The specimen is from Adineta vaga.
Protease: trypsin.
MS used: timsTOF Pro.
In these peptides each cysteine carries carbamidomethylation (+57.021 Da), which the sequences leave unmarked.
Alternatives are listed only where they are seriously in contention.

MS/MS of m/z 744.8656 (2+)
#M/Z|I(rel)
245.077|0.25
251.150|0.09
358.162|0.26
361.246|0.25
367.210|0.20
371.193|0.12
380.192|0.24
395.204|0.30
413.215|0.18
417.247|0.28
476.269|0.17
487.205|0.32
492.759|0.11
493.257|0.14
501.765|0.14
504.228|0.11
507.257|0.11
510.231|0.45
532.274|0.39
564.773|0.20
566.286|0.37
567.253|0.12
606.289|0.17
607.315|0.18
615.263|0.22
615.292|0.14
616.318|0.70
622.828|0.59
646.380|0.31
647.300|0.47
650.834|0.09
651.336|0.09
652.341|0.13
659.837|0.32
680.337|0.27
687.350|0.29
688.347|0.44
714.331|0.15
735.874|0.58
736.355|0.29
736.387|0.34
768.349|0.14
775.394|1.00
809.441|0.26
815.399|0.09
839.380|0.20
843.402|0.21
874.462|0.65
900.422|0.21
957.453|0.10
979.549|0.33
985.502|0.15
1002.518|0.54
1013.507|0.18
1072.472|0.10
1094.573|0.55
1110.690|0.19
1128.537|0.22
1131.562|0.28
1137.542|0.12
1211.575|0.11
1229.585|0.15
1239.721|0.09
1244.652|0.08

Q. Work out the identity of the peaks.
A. b2 at 245.08 | b3 at 358.16 | internal LEQ at 371.19 | y3 at 417.25 | b4 at 487.21 | y8-H2O++ at 492.76 | y8-NH3++ at 493.26 | y8++ at 501.77 | y4 at 532.27 | y9++ at 566.29 | b5 at 615.26 | y10++ at 622.83 | y5 at 647.30 | y11++ at 687.35 | b6 at 714.33 | parent-NH3++ at 736.36 | y6 at 775.39 | y7 at 874.46 | b8 at 957.45 | y8-NH3 at 985.50 | y8 at 1002.52 | b9 at 1072.47 | y9 at 1131.56 | y10 at 1244.65

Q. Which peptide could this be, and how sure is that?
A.
1. DELEQVKDDLER 99%

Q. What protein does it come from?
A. Tropomyosin (KXQ929_LOCUS16265, A0A819B6V5, Adineta steineri), residues 42 to 53; it is shared, with other genes numbering 1.

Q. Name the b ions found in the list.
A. b2, b3, b4, b5, b6, b8 and b9.